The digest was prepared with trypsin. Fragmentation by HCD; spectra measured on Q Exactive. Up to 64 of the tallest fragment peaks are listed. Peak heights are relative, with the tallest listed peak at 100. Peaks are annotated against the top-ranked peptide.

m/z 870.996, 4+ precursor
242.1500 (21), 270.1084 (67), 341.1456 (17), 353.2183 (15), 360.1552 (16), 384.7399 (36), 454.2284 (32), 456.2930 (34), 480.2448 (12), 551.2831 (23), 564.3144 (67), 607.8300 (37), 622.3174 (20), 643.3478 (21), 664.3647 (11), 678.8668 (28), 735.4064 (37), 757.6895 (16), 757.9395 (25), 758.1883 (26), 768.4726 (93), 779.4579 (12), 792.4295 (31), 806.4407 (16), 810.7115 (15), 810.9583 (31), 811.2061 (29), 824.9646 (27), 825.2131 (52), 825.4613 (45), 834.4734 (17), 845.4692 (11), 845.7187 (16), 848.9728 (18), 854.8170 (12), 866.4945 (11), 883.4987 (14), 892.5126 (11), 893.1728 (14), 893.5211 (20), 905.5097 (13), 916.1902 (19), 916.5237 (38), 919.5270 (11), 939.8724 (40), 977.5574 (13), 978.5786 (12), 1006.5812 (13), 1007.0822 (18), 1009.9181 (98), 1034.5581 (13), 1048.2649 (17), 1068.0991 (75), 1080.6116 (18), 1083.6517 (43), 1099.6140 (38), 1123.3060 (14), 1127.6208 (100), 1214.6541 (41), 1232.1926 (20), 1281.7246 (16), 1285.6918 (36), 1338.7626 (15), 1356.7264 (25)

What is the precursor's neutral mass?
A neutral mass of 3479.955 Da follows from (m/z − 1.00728) × 4.

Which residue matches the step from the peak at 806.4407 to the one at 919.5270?
Measured gap 113.0863 versus residue mass 113.0841: a match to leucine or isoleucine (L/I).

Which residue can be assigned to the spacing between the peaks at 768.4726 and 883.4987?
The residue matching the gap of 115.0261 is aspartate (D), residue mass 115.0269.

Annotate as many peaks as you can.
456.29 y4, 768.47 y7, 384.74 y7++, 883.50 y8, 1127.62 y10, 564.31 y10++, 1214.65 y11, 607.83 y11++, 1285.69 y12, 643.35 y12++, 1356.73 y13, 678.87 y13++, 792.43 y15++, 848.97 y16++, 905.51 y17++, 1068.10 y20++, 1232.19 y23++, 1281.72 y24++, 854.82 y24+++, 892.51 y25+++, 916.19 y26+++, 939.87 y27+++, 977.56 y28+++, 1009.92 y29+++, 1048.26 y30+++, 1080.61 y31+++, 810.71 y31++++, 1099.61 y32+++, 824.96 y32++++, 1123.31 y33+++, 242.15 b3, 454.23 b5, 551.28 b6, 664.36 b7, 735.41 b8, 806.44 b9, 919.53 b10, 1006.58 b20++, 866.49 parent-H2O++++, 270.11 internal GPD, 341.15 internal AGPD, 353.22 internal PIAA, 360.16 internal PFD, 810.96 y31++++ iso1, 811.21 y31++++ iso2, 825.21 y32++++ iso1, 825.46 y32++++ iso2, 916.52 y26+++ iso1, 1007.08 b20++ iso1

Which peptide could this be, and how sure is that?
LAGPDPIAALVEAKPDLLINLAASPFDPSKPALR (confidence 0.99)